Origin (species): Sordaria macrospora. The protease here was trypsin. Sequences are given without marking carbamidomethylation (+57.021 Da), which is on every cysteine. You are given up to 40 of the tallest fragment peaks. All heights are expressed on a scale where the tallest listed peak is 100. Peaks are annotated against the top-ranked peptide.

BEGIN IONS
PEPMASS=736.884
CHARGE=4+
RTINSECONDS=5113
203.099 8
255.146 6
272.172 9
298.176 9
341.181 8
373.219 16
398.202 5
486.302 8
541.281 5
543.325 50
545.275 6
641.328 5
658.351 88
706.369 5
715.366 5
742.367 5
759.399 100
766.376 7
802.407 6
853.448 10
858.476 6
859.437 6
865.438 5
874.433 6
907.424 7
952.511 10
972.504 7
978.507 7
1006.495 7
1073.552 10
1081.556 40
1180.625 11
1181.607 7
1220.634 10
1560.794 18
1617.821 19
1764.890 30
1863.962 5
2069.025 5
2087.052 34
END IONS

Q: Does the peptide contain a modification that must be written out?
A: Yes; deamidation on N21.

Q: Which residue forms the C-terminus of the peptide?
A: Arginine, written R.

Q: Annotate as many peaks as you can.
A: 203.099 = b2; 255.146 = y2-17; 272.172 = y2; 298.176 = b3-18; 341.181 = PDK internal; 373.219 = y3; 398.202 = GPDK internal; 486.302 = y4; 541.281 = b9^2; 543.325 = y5; 641.328 = y6-17; 658.351 = y6; 706.369 = b6; 742.367 = y7-17; 759.399 = y7; 853.448 = b7; 858.476 = y8; 874.433 = y16-17^2; 952.511 = b8; 972.504 = y9; 1073.552 = y10; 1081.556 = b9; 1180.625 = b10; 1220.634 = y11; 1560.794 = y14; 1617.821 = y15; 1764.890 = y16; 1863.962 = y17; 2069.025 = b18-18; 2087.052 = b18

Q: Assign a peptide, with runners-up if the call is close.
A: TTIFKDFVEVFGPDKFTNVTN[+0.9840]GITPR
Certainty: 99%

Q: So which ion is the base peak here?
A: m/z 759.399: y7, the last 7 residues (TNGITPR), charge 1+.